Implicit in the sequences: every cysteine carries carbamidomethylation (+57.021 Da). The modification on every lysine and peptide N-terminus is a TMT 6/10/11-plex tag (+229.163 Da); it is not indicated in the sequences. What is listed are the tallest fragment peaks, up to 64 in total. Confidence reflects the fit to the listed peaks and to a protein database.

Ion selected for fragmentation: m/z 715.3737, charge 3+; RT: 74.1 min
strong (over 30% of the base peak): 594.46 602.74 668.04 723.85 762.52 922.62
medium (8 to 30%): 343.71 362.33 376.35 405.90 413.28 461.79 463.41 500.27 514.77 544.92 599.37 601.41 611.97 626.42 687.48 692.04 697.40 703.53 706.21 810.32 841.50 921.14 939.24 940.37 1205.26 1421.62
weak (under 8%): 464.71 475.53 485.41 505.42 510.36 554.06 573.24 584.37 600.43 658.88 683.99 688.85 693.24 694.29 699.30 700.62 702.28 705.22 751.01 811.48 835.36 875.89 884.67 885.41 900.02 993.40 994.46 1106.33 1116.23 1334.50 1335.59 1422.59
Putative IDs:
1) QLQYCPSVESPYSK: 0.99
Precursor error: -1.5 ppm | Intensity explained: 58% | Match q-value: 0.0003 | Protein: Catenin delta-2 (CTNND2, Q9UQB3) | Residues: 505-518
Annotated peaks: 362.33 -> y4 2+, 376.35 -> y1, 405.90 -> y5 2+, 463.41 -> y2, 544.92 -> b7-H2O 2+, 554.06 -> b7 2+, 594.46 -> b8-H2O 2+, 599.37 -> b3, 600.43 -> b3 isotope, 611.97 -> y9 2+, 626.42 -> y3, 658.88 -> b9-H2O 2+, 668.04 -> b9 2+, 692.04 -> y10 2+, 723.85 -> y4, 751.01 -> b11-H2O 2+, 762.52 -> b4, 810.32 -> y5, 811.48 -> y5 isotope, 841.50 -> b12 2+, 922.62 -> b5, 1421.62 -> b10, 1422.59 -> b10 isotope

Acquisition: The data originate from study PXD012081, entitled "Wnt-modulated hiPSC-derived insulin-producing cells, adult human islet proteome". The sample was obtained from Homo sapiens. Cleaved with trypsin. Acquisition details: instrument Orbitrap Fusion, fragmentation CID. Fragment masses are of low resolution, good to about 0.5 m/z.